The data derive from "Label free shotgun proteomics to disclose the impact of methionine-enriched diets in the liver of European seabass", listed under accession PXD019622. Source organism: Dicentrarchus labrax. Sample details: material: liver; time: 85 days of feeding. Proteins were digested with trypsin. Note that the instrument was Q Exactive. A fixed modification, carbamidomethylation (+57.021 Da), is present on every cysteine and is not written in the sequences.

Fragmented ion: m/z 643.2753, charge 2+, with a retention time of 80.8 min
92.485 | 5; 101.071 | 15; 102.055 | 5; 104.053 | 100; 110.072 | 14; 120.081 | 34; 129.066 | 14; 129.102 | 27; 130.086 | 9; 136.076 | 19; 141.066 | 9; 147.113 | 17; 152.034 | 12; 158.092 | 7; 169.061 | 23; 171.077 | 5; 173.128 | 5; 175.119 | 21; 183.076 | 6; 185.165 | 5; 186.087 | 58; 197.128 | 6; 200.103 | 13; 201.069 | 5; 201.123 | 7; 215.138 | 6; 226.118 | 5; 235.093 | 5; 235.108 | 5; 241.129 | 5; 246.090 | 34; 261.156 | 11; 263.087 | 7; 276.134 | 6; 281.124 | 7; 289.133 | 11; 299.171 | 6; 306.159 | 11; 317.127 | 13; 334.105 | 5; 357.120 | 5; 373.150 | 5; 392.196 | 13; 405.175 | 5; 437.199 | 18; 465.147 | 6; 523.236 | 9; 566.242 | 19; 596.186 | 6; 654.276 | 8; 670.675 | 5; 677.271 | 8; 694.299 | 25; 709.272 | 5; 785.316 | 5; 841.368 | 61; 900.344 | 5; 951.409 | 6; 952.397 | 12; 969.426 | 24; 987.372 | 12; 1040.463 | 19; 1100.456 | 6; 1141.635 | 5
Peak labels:
101.071 → imm. Q
104.053 → imm. M
129.102 → y1-18
130.086 → y1-17
147.113 → y1
158.092 → a2
169.061 → b2-17
186.087 → b2
261.156 → y2
299.171 → b3
334.105 → int SDM
392.196 → y3
465.147 → int SDMM
523.236 → y4
654.276 → y5
785.316 → y6
900.344 → y7
987.372 → y8
1100.456 → y9
Call: GQLSDMMMMNK 99%
Mods: none; Intensity explained: 39%; Protein match: IQ motif containing GTPase activating protein 1 (iqgap1, A0A8C4HVJ3); Neutral mass: 1284.536 Da; Stretches of unproven order: G1-Q2
Further peaks fit a co-eluting peptide: GGMAQFQEMMR/2 at m/z 643.28, with y1 175.119, b3 246.090, y2 306.159, b4 317.127, y3 437.199, y4 566.242, y5 694.299, y6 841.368, y7 969.426, y8 1040.463